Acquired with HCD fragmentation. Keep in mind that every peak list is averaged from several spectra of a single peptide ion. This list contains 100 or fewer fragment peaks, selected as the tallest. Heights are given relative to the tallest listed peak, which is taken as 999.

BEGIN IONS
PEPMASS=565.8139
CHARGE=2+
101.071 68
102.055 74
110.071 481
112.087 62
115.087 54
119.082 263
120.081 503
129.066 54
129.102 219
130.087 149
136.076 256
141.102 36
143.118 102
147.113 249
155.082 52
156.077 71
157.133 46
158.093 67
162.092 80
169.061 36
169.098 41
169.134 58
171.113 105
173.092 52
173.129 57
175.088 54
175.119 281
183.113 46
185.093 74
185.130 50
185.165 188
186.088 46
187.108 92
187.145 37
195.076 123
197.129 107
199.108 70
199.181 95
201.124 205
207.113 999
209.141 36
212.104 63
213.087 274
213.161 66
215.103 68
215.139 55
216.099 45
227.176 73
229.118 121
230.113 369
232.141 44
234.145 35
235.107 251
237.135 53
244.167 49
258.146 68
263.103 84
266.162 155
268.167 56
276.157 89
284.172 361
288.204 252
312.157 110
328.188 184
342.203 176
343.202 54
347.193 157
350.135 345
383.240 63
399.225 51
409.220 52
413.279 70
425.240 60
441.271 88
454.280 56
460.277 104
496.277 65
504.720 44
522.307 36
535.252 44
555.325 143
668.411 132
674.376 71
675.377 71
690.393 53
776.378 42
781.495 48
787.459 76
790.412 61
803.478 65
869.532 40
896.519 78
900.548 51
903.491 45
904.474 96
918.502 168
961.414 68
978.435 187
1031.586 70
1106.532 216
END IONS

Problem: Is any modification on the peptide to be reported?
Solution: Nope.

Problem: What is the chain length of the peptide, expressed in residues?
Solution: Residues: 10.

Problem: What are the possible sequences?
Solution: SFDILTAVHK
Probability: 99%
Alternatives: none in contention

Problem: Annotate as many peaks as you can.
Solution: H immonium (110.071); F immonium (120.081); y1-H2O+ (129.102); y1-NH3+ (130.087); y1+ (147.113); a2+ (207.113); b2+ (235.107); y2-H2O+ (266.162); y2+ (284.172); internal DIL (342.203); internal DIL isotope (343.202); b3+ (350.135); y3+ (383.240); internal TAVH (409.220); y4+ (454.280); y5+ (555.325); y6+ (668.411); y7+ (781.495); y8+ (896.519)

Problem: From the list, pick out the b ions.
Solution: b2 and b3.

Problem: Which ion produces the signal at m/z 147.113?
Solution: m/z 147.113 is identified as y1+, representing the last residue (K), charge 1+.